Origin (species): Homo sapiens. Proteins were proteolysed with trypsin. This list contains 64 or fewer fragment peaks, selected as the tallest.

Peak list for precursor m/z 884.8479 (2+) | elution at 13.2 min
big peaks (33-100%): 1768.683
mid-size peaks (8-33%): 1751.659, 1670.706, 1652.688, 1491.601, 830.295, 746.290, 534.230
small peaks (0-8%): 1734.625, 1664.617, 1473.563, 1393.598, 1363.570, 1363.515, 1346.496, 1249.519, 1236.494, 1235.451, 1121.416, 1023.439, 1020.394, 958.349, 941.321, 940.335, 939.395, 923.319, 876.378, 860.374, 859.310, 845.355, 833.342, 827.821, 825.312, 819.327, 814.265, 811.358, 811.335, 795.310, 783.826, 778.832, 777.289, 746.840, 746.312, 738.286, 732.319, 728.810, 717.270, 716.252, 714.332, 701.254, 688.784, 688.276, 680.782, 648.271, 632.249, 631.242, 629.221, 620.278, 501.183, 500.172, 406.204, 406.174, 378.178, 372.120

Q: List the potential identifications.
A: NYQQNYQNSES[+79.9663]GEK
ID confidence: 98%

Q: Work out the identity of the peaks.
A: a3 378.178, b3 406.174, y4 500.172, b4 534.230, a5 620.278, y5 629.221, b5-NH3 631.242, b5 648.271, y6 716.252, y7-H3PO4 732.319, y12(2+) 746.290, y13-H3PO4(2+) 778.832, b6 811.335, y13(2+) 827.821, y7 830.295, y8-H3PO4 860.374, b7 939.395, y8-H2O 940.335, y8-NH3 941.321, y8 958.349, y9-H3PO4 1023.439, y9 1121.416, y10 1235.451, y11-NH3 1346.496, y11 1363.515, y12-H3PO4 1393.598, y12-H2O 1473.563, precursor 1768.683

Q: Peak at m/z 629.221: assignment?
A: The peak at m/z 629.221 comes from y5, that is, the last 5 residues (ESGEK), charge 1+.